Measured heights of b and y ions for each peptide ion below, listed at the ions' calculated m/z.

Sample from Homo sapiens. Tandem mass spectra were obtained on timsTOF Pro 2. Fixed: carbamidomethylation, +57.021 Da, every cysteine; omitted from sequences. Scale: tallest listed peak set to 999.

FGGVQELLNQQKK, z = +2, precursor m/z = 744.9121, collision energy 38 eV
x: 262.1186, rel: 608, ann: b3+
x: 275.2078, rel: 734, ann: y2+
x: 361.1870, rel: 698, ann: b4+
x: 403.2664, rel: 632, ann: y3+
x: 489.2456, rel: 373, ann: b5+
x: 531.3250, rel: 596, ann: y4+
x: 618.2882, rel: 572, ann: b6+
x: 645.3679, rel: 415, ann: y5+
x: 731.3723, rel: 247, ann: b7+
x: 758.4519, rel: 999, ann: y6+
x: 844.4564, rel: 343, ann: b8+
x: 871.5359, rel: 891, ann: y7+
x: 1000.5786, rel: 782, ann: y8+
x: 1128.6372, rel: 397, ann: y9+
x: 1284.7271, rel: 620, ann: y11+

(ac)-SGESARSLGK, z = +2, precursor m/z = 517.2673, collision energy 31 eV
x: 204.1343, rel: 266, ann: y2+
x: 316.1139, rel: 149, ann: b3+
x: 317.2183, rel: 187, ann: y3+
x: 403.1460, rel: 107, ann: b4+
x: 404.2504, rel: 407, ann: y4+
x: 474.1831, rel: 181, ann: b5+
x: 560.3515, rel: 288, ann: y5+
x: 630.2842, rel: 562, ann: b6+
x: 631.3886, rel: 788, ann: y6+
x: 717.3162, rel: 497, ann: b7+
x: 718.4206, rel: 172, ann: y7+
x: 830.4003, rel: 999, ann: b8+
x: 847.4632, rel: 780, ann: y8+
x: 887.4218, rel: 758, ann: b9+
x: 904.4847, rel: 613, ann: y9+

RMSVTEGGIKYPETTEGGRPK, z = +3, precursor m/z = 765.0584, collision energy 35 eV
x: 536.2751, rel: 429, ann: y10++
x: 611.8161, rel: 570, ann: b11++
x: 617.8068, rel: 135, ann: y11++
x: 643.3522, rel: 276, ann: y6+
x: 660.3425, rel: 392, ann: b12++
x: 724.8638, rel: 907, ann: b13++
x: 761.3610, rel: 374, ann: b7+
x: 795.4177, rel: 999, ann: y15++
x: 818.3825, rel: 656, ann: b8+
x: 825.9114, rel: 116, ann: b15++
x: 931.4666, rel: 319, ann: b9+
x: 974.4902, rel: 221, ann: y9+
x: 1059.5615, rel: 257, ann: b10+
x: 1071.5430, rel: 607, ann: y10+
x: 1222.6249, rel: 202, ann: b11+

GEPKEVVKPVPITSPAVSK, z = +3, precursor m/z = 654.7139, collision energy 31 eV
x: 450.2635, rel: 923, ann: y9++
x: 482.7767, rel: 888, ann: b9++
x: 532.3110, rel: 874, ann: b10++
x: 637.3793, rel: 860, ann: b12++
x: 689.3828, rel: 576, ann: y7+
x: 731.4192, rel: 999, ann: b14++
x: 739.3985, rel: 284, ann: b7+
x: 775.9612, rel: 909, ann: y15++
x: 815.4642, rel: 687, ann: b16++
x: 867.4935, rel: 458, ann: b8+
x: 888.5351, rel: 923, ann: y17++
x: 899.5197, rel: 937, ann: y9+
x: 998.5881, rel: 381, ann: y10+
x: 1063.6146, rel: 187, ann: b10+
x: 1095.6409, rel: 555, ann: y11+

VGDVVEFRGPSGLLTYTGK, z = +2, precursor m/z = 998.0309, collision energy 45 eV
x: 305.1819, rel: 846, ann: y3+
x: 468.2453, rel: 377, ann: y4+
x: 569.2930, rel: 764, ann: y5+
x: 599.3035, rel: 897, ann: b6+
x: 902.4730, rel: 887, ann: b8+
x: 959.4945, rel: 591, ann: b9+
x: 1093.5887, rel: 887, ann: y11+
x: 1525.8009, rel: 642, ann: y14+
x: 1527.8165, rel: 999, ann: b15+

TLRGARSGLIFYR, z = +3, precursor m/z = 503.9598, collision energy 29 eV
x: 338.1823, rel: 245, ann: y2+
x: 371.2401, rel: 233, ann: b3+
x: 400.2303, rel: 329, ann: b8++
x: 456.7723, rel: 404, ann: b9++
x: 485.2507, rel: 359, ann: y3+
x: 499.2987, rel: 215, ann: b5+
x: 506.2903, rel: 314, ann: y8++
x: 513.3143, rel: 57, ann: b10++
x: 570.3196, rel: 709, ann: y10++
x: 586.8486, rel: 999, ann: b11++
x: 598.3348, rel: 386, ann: y4+
x: 648.3702, rel: 168, ann: y11++
x: 668.3802, rel: 796, ann: b12++
x: 711.4188, rel: 206, ann: y5+
x: 768.4403, rel: 93, ann: y6+
x: 799.4533, rel: 182, ann: b8+
x: 855.4723, rel: 410, ann: y7+
x: 1025.6215, rel: 33, ann: b10+

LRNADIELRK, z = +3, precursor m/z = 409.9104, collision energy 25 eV
x: 384.2354, rel: 701, ann: b3+
x: 416.2980, rel: 602, ann: y3+
x: 455.2725, rel: 999, ann: b4+
x: 545.3406, rel: 999, ann: y4+
x: 557.8200, rel: 198, ann: y9++
x: 570.2994, rel: 978, ann: b5+
x: 658.4246, rel: 588, ann: y5+
x: 683.3835, rel: 496, ann: b6+
x: 773.4516, rel: 645, ann: y6+
x: 812.4261, rel: 227, ann: b7+
x: 925.5101, rel: 836, ann: b8+

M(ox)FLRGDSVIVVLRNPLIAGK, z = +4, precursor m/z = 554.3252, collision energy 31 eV
x: 204.1343, rel: 295, ann: y2+
x: 275.1714, rel: 277, ann: y3+
x: 311.1625, rel: 381, ann: b5++
x: 388.2554, rel: 282, ann: y4+
x: 412.1920, rel: 187, ann: b7++
x: 434.7718, rel: 224, ann: y8++
x: 491.3138, rel: 288, ann: y9++
x: 501.3395, rel: 169, ann: y5+
x: 540.8480, rel: 719, ann: y10++
x: 564.2963, rel: 165, ann: b4+
x: 590.3823, rel: 999, ann: y11++
x: 598.3923, rel: 163, ann: y6+
x: 646.9243, rel: 493, ann: y12++
x: 696.4585, rel: 154, ann: y13++
x: 712.4352, rel: 205, ann: y7+
x: 736.3447, rel: 337, ann: b6+
x: 739.9745, rel: 209, ann: y14++
x: 808.9507, rel: 403, ann: b14++
x: 823.3767, rel: 543, ann: b7+
x: 904.0493, rel: 211, ann: y17++
x: 922.4451, rel: 172, ann: b8+
x: 970.5612, rel: 301, ann: b17++
x: 981.6204, rel: 194, ann: y9+
x: 1035.5292, rel: 352, ann: b9+
x: 1080.6888, rel: 134, ann: y10+
x: 1134.5975, rel: 75, ann: b10+

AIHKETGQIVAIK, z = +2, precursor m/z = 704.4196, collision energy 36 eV
x: 322.1874, rel: 999, ann: b3+
x: 430.3024, rel: 827, ann: y4+
x: 450.2823, rel: 976, ann: b4+
x: 579.3250, rel: 523, ann: b5+
x: 680.3726, rel: 593, ann: b6+
x: 728.4665, rel: 219, ann: y7+
x: 829.5142, rel: 944, ann: y8+
x: 865.4526, rel: 648, ann: b8+
x: 958.5568, rel: 492, ann: y9+
x: 978.5367, rel: 343, ann: b9+
x: 1077.6051, rel: 695, ann: b10+
x: 1086.6517, rel: 890, ann: y10+
x: 1148.6422, rel: 414, ann: b11+
x: 1223.7107, rel: 172, ann: y11+
x: 1261.7263, rel: 468, ann: b12+

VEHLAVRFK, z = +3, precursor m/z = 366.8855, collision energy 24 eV
x: 294.1812, rel: 349, ann: y2+
x: 366.1772, rel: 530, ann: b3+
x: 435.7690, rel: 564, ann: y7++
x: 450.2823, rel: 340, ann: y3+
x: 500.2903, rel: 581, ann: y8++
x: 549.3508, rel: 581, ann: y4+
x: 550.2984, rel: 439, ann: b5+
x: 620.3879, rel: 779, ann: y5+
x: 649.3668, rel: 392, ann: b6+
x: 733.4719, rel: 999, ann: y6+

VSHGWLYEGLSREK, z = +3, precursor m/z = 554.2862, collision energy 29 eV
x: 340.6794, rel: 620, ann: b6++
x: 345.2007, rel: 999, ann: y6++
x: 381.1881, rel: 928, ann: b4+
x: 432.2565, rel: 561, ann: y3+
x: 491.2536, rel: 775, ann: y8++
x: 515.2430, rel: 615, ann: b9++
x: 519.2885, rel: 408, ann: y4+
x: 567.2674, rel: 372, ann: b5+
x: 632.3726, rel: 556, ann: y5+
x: 640.8353, rel: 751, ann: y10++
x: 669.3461, rel: 620, ann: y11++
x: 680.3515, rel: 360, ann: b6+
x: 689.3940, rel: 349, ann: y6+
x: 693.3517, rel: 420, ann: b12++
x: 737.8755, rel: 532, ann: y12++
x: 757.8730, rel: 762, ann: b13++
x: 781.3915, rel: 485, ann: y13++
x: 818.4366, rel: 904, ann: y7+
x: 843.4148, rel: 171, ann: b7+
x: 1029.4789, rel: 343, ann: b9+
x: 1337.6848, rel: 124, ann: y11+

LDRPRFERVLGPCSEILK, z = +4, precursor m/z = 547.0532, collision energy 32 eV
x: 260.1969, rel: 746, ann: y2+
x: 373.2809, rel: 999, ann: y3+
x: 385.2194, rel: 833, ann: b3+
x: 423.7231, rel: 246, ann: y7++
x: 452.2339, rel: 826, ann: y8++
x: 585.3306, rel: 146, ann: b9++
x: 589.3555, rel: 573, ann: y5+
x: 641.8726, rel: 573, ann: b10++
x: 749.3862, rel: 653, ann: y6+
x: 785.4417, rel: 306, ann: b6+
x: 846.4390, rel: 453, ann: y7+
x: 852.4667, rel: 773, ann: y14++
x: 903.4604, rel: 340, ann: y8+
x: 906.9623, rel: 506, ann: b15++
x: 963.5043, rel: 779, ann: b16++
x: 1016.5445, rel: 433, ann: y9+